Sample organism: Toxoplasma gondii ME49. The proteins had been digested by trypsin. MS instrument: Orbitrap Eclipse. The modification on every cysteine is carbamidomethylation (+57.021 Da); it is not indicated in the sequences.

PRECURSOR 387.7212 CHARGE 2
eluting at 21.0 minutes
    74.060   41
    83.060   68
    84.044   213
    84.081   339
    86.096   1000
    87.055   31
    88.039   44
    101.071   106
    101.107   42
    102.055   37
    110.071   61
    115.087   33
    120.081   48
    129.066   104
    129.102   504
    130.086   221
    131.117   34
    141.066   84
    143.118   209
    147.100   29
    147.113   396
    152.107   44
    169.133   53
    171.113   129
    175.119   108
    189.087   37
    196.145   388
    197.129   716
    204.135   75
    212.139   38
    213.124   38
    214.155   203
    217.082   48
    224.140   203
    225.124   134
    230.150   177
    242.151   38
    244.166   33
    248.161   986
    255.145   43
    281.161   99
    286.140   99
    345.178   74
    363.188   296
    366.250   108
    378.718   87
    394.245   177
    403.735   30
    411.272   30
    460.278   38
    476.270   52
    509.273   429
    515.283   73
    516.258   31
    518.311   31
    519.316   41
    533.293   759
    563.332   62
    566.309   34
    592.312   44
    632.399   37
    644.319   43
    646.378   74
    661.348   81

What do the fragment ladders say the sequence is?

The precursor ion at m/z 387.7212 carries charge 2+, so its neutral mass is 773.428 Da.

The y series is read from the C-terminus and starts from water plus a proton (19.018):
y1 147.113: +128.095 = K
y2 248.161: +101.048 = T
y3 363.188: +115.027 = D
y4 476.270: +113.082 = L/I
y5 533.293: +57.023 = G
y6 646.378: +113.085 = L/I
Last y ion to MH+: 128.06 = Q

The peptide comes out as QLGLDTK, calculated mass 773.428 Da. The masses do not tell L from I, so that choice is not read from the ladders.

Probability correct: 0.99
Annotation: Imm-T 74.060, Imm-Q-NH3 84.044, Imm-K-NH3 84.081, Imm-L/I 86.096, Imm-D 88.039, a1 101.071, Imm-K 101.107, y1-H2O 129.102, y1-NH3 130.086, int(LG-CO) 143.118, y1 147.113, int(LG) 171.113, int(DT-CO) 189.087, a2 214.155, int(DT) 217.082, b2-H2O 224.140, b2-NH3 225.124, y2-H2O 230.150, b2 242.151, y2 248.161, b3-H2O 281.161, int(GLD) 286.140, y3-H2O 345.178, y3 363.188, parent-H2O^2 378.718, b4-H2O 394.245, y4 476.270, b5-H2O 509.273, y5-H2O 515.283, y5 533.293, y6 646.378